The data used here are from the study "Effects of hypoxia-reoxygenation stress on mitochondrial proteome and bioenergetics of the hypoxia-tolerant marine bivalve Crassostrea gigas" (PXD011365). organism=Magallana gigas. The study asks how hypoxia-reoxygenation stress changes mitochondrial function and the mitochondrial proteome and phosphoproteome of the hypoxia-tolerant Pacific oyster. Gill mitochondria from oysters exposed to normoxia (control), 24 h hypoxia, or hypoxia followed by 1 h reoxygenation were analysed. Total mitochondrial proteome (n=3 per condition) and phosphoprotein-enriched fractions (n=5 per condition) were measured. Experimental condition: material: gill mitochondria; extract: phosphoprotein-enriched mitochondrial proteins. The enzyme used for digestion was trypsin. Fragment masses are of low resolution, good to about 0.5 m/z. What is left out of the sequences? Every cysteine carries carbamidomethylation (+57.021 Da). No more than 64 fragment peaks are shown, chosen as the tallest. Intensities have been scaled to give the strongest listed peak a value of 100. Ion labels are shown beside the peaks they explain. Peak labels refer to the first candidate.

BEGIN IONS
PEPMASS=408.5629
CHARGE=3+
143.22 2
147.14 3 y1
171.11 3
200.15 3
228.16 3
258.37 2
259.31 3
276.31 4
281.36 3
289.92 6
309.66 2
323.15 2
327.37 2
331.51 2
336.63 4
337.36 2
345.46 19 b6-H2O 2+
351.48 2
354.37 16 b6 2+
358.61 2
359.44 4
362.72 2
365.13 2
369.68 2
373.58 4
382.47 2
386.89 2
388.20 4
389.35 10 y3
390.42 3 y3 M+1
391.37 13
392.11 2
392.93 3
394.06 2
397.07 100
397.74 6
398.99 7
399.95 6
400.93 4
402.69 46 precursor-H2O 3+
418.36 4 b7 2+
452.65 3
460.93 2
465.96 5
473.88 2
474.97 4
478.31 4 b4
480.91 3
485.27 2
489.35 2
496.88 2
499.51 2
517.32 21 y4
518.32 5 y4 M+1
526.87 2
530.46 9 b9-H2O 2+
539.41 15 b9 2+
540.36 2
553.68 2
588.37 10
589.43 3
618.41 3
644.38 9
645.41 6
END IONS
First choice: VHLQTQQLEK
Probability: 0.99
Other candidates: none
Intensity explained: 36%; Cleavages seen: 4 of 9; Measured neutral mass: 1222.667 Da